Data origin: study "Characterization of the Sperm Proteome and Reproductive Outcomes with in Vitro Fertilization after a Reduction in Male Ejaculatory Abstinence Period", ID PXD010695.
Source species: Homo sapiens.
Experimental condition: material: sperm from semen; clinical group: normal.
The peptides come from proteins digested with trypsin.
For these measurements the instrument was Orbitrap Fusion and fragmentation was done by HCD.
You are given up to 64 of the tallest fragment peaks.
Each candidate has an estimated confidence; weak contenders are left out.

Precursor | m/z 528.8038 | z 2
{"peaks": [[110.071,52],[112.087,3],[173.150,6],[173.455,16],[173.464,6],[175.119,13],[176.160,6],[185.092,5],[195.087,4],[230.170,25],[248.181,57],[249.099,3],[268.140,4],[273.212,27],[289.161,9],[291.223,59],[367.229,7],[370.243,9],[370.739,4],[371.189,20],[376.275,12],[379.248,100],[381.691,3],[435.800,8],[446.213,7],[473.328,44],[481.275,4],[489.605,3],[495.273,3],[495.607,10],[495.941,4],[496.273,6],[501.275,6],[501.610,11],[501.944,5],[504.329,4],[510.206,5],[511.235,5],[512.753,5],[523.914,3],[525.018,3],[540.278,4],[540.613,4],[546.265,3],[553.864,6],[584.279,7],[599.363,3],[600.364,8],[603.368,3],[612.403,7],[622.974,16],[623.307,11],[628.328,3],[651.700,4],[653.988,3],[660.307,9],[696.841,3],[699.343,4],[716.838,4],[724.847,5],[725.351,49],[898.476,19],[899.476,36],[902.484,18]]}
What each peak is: 376.28 -> y1, 473.33 -> y2, 379.25 -> y4(2+), 185.09 -> b2, 584.28 -> b5, 612.40 -> y3-NH3, 112.09 -> immonium R-NH3, 230.17 -> tag ion
Leading candidate: [Acetyl]-AADQRPK[TMT6plex]
Confidence in the match: 95%
Chemical formula: C42[13C]4H78N13[15N]O14; Monoisotopic mass: 1055.5926 Da; Explained intensity: 25%; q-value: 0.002; Organism: Homo sapiens; Order not shown by the fragments: A1-A2, Q4-R5